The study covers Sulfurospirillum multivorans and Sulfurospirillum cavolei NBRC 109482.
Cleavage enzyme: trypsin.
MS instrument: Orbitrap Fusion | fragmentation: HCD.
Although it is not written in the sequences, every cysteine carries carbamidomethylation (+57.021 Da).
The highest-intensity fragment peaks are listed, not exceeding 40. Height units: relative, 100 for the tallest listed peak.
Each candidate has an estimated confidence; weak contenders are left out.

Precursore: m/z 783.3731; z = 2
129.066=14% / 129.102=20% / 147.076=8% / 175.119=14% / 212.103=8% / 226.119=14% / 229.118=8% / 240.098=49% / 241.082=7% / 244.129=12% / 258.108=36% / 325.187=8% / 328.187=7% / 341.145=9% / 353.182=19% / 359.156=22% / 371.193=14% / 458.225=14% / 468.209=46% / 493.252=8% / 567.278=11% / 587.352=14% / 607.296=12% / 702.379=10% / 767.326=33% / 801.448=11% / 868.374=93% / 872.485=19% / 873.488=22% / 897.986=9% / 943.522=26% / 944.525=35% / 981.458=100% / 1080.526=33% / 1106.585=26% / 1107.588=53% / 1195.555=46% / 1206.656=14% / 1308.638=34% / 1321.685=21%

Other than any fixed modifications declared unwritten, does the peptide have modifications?
No modification to report.

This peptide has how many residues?
It contains 13 residues.

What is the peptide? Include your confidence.
EQLDVLTCNGFNR
Estimated confidence: 0.99

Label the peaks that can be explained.
175.119 y1; 229.118 internal-LD; 240.098 b2-H2O; 241.082 b2-NH3; 258.108 b2; 328.187 internal-LDV; 353.182 b3-H2O; 371.193 b3; 468.209 b4-H2O; 493.252 y4; 567.278 b5-H2O; 607.296 y5; 767.326 y6; 868.374 y7; 981.458 y8; 1080.526 y9; 1195.555 y10; 1308.638 y11
Likely also present: DKDVYAAVDLAVER, 2+, precursor 782.40. Ions: 244.129 b2; 359.156 b3; 458.225 b4; 587.352 y5; 702.379 y6; 801.448 y7; 872.485 y8; 943.522 y9; 1106.585 y10